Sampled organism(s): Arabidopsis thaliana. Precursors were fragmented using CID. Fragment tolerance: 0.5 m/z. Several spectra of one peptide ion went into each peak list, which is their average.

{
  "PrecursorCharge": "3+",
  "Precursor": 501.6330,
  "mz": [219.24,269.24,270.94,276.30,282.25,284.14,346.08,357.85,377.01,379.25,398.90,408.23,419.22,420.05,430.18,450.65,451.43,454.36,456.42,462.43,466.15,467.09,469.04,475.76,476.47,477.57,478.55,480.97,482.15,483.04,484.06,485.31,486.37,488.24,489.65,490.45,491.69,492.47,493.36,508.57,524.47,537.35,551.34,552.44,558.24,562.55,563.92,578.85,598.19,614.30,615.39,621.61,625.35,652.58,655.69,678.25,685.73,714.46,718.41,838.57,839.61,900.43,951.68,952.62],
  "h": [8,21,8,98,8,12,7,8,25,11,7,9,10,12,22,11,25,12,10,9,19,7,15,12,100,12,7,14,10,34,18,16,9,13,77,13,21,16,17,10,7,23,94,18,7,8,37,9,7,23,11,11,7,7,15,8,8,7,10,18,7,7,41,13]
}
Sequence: [+304.2054]-GPVGVEGLLTTR, high
PTMs: an iTRAQ 8-plex tag on the N-terminus; Monoisotopic mass: 1501.8771 Da; Explained intensity: 15%; Cleavages seen: 5 of 11; Stretches of unproven order: G1-V3, G4-V5, E6-G7, T11-R12
Matched peaks: y2 at 276.30; b9(2+) at 563.92; b10(2+) at 614.30; b5 at 714.46; b7 at 900.43; b3 at 558.24